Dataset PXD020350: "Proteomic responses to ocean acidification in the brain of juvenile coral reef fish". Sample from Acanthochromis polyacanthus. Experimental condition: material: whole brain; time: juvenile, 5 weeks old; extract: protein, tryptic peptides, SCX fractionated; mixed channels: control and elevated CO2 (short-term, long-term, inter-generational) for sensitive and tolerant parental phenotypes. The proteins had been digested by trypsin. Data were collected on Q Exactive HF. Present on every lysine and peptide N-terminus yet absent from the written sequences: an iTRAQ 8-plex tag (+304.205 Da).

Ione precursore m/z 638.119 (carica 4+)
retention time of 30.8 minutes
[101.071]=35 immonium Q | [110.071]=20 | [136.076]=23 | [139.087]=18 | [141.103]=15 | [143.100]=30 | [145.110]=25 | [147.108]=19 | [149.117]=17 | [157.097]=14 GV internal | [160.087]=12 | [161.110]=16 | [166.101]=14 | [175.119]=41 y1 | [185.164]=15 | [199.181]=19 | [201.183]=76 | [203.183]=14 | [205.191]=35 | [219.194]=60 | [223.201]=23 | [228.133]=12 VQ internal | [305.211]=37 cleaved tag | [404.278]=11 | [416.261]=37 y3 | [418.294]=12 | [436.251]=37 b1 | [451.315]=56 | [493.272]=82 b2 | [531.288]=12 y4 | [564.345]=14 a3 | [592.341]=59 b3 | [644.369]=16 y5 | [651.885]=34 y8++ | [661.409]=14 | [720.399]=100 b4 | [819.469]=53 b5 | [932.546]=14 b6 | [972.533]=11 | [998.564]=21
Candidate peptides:
* MGVQVIISDPEKLDQIR | 0.99
Mods: only the fixed ones
Calculated mass: 2548.4508 Da
Intensity explained: 51%
Cleavages seen: 11 of 16
Stretches of unproven order: I7-D9, P10-K12, Q15-I16